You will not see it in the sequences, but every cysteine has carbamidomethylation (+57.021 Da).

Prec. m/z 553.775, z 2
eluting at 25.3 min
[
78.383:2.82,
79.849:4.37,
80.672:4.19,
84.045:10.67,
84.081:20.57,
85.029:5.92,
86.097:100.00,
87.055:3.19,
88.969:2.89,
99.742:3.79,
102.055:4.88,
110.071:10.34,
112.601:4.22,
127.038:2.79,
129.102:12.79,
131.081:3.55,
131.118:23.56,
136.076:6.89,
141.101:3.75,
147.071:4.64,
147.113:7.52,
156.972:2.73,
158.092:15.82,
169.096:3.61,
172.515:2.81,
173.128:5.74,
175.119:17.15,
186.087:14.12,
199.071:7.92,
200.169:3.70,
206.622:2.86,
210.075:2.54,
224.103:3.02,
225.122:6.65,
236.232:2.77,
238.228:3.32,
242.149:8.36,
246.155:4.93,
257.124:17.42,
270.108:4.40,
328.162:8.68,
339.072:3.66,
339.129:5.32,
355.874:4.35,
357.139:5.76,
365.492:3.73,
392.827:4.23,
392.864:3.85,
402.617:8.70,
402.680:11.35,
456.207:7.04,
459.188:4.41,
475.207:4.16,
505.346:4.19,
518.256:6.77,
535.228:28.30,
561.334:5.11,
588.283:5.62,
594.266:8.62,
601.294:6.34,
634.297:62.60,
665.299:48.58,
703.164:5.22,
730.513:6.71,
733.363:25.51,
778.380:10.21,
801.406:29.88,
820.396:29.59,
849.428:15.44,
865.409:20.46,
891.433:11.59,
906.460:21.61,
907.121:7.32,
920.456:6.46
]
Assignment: IQSLM[+15.9949]ANADK (90%)
Mods: oxidation on M5
Calculated monoisotopic mass: 1105.5438 Da
Matched intensity: 38%
Taxon: Schistosoma mansoni
Measured neutral mass: 1105.535 Da
Order taken from the database: I1-Q2, A6-D9
Peak assignments: immonium L/I (86.097), y6+ (665.299), y8-CH4SO+ (801.406), immonium K-NH3 (84.081), y8+ (865.409), internal ANA (257.124), y1-H2O+ (129.102), immonium Q-NH3 (84.045), y7+ (778.380), b2+ (242.149), y1+ (147.113), y5+ (518.256), b2-NH3+ (225.122), y6-CH4SO+ (601.294), immonium N (87.055)
Probable co-eluting peptide: ESASVVCEAR/2 at m/z 554.26, with y1+ (175.119), y2+ (246.155), y4+ (535.228), y5+ (634.297), y6+ (733.363), y7+ (820.396), y8+ (891.433)

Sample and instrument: The sample comes from Schistosoma mansoni. Protease for the digest: trypsin. Spectrometer: Q Exactive HF.